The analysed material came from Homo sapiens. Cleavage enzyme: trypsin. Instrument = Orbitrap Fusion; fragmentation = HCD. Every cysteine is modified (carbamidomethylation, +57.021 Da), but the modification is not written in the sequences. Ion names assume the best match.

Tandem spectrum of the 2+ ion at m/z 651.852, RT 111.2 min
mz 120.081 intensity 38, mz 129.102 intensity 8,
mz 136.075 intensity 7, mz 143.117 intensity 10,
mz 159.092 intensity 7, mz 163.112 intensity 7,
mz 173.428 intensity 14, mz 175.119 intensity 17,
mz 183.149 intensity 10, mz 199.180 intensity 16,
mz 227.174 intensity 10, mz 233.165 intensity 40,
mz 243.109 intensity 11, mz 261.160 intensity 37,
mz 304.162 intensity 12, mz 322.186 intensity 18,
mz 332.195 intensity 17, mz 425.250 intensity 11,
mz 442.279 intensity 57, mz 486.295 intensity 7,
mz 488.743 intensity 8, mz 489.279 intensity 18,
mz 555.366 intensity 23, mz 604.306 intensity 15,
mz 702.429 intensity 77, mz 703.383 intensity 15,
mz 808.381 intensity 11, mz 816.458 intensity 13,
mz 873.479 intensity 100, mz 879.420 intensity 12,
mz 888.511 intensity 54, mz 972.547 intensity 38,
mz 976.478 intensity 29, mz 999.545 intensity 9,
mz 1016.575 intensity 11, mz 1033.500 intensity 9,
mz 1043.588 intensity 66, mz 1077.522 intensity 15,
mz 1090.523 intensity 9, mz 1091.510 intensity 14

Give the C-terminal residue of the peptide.
Arginine, symbol R.

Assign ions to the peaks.
175.119,y1 +R
442.279,y4 +PAV
555.366,y5 +I
702.429,y6 +F
888.511,y7 +W
1016.575,y8 +Q
425.250,y4-NH3
999.545,y8-NH3
120.081,imm. F
159.092,imm. W

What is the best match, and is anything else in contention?
ATNQWFIPAVR
Probability correct: 98%

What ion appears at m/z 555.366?
You are looking at y5 at m/z 555.366, which corresponds to the last 5 residues (IPAVR), charge 1+.